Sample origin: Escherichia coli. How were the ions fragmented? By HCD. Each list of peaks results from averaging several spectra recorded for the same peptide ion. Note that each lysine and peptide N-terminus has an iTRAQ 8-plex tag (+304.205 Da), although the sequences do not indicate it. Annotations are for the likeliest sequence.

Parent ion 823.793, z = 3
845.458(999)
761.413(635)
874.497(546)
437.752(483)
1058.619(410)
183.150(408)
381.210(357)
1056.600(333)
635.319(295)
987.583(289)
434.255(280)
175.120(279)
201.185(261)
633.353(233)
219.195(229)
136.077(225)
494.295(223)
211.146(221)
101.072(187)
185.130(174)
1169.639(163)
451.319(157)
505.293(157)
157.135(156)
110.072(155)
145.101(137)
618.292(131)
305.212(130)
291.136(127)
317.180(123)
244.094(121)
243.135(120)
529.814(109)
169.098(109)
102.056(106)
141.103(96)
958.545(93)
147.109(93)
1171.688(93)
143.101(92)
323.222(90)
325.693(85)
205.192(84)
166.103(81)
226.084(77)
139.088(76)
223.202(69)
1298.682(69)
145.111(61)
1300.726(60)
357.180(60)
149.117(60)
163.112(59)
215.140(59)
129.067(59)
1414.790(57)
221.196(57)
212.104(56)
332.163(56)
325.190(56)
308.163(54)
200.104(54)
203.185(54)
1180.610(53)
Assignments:
- 175.120: y1+
- 635.319: y5+
- 845.458: y7+
- 958.545: y8+
- 1169.639: y10+
- 1298.682: y11+
- 434.255: b1+
- 505.293: b2+
- 633.353: b3+
- 761.413: b4+
- 874.497: b5+
- 987.583: b6+
- 1058.619: b7+
- 1171.688: b8+
- 1300.726: b9+
- 1414.790: b10+
- 618.292: y5-NH3+
- 141.103: int. PA-CO
- 157.135: int. LA-CO
- 169.098: int. PA
- 183.150: int. PL-CO
- 185.130: int. LA
- 200.104: int. AQ
- 211.146: int. PL
- 212.104: int. NP
- 215.140: int. LE-CO
- 226.084: int. EN-H2O
- 243.135: int. LE
- 244.094: int. EN
- 325.190: int. NPL
- 332.163: int. PAY
- 357.180: int. LEN
- 101.072: Q immonium
- 102.056: E immonium
- 136.077: Y immonium
- 305.212: intact tag
Candidates:
1) EAQQLLALENPLPLPAYER (prob. 99%)
Modifications: only the fixed ones
Elemental formula: C105[13C]7H181N28[15N]O33
Monoisotopic mass: 2468.3582 Da